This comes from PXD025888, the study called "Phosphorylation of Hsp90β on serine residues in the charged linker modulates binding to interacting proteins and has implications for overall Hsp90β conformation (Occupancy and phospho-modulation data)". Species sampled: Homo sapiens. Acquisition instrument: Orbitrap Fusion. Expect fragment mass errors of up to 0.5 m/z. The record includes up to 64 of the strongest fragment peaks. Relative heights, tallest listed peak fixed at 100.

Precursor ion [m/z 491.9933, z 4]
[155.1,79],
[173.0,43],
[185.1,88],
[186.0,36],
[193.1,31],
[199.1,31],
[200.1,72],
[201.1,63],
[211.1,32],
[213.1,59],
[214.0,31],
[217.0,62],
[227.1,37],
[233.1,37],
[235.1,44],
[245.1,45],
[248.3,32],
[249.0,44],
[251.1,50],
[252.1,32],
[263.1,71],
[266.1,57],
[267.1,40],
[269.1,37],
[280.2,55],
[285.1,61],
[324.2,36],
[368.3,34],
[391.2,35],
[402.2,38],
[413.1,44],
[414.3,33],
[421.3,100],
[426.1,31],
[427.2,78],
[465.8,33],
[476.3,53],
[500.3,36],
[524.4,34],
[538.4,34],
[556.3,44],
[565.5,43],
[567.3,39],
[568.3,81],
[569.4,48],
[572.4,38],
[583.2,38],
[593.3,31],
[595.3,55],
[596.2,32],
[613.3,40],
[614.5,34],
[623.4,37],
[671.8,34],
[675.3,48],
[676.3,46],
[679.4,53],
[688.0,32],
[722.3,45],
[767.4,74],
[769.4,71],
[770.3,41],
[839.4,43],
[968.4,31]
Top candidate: none found